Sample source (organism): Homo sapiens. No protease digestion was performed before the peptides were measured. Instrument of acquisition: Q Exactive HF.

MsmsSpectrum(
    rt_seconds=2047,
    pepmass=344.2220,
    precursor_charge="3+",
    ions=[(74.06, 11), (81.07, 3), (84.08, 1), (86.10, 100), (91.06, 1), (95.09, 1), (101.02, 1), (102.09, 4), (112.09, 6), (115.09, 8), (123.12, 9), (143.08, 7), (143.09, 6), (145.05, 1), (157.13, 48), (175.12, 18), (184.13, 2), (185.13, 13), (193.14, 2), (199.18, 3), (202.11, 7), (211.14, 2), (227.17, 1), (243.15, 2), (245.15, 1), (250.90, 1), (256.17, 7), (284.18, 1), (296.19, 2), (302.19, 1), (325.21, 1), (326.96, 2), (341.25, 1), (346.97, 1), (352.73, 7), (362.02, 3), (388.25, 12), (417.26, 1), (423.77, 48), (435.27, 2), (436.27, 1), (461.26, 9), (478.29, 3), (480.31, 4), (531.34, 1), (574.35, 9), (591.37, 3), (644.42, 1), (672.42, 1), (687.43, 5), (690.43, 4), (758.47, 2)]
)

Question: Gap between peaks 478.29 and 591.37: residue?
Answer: Measured gap 113.08 versus residue mass 113.08: a match to leucine or isoleucine (L/I).

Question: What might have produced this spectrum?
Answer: ALAALIFRR 0.99

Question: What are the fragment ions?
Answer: 175.12 (y1); 478.29 (y3); 591.37 (y4); 296.19 (y4²⁺); 352.73 (y5²⁺); 388.25 (y6²⁺); 423.77 (y7²⁺); 480.31 (y8²⁺); 185.13 (b2); 256.17 (b3); 461.26 (y3-NH3); 574.35 (y4-NH3); 687.43 (y5-NH3); 758.47 (y6-NH3); 157.13 (a2); 115.09 (int. AA-CO); 143.08 (int. AA); 199.18 (int. LI-CO); 227.17 (int. LI); 417.26 (int. IFR); 86.10 (immonium L/I); 112.09 (immonium R-NH3)

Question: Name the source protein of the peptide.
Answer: Ubiquitin-conjugating enzyme E2 J1 (UBE2J1, Q9Y385), residues 297 to 305.

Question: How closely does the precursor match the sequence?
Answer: The computed m/z is 344.2222; the error is therefore -0.5 ppm.

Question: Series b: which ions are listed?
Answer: b2 and b3.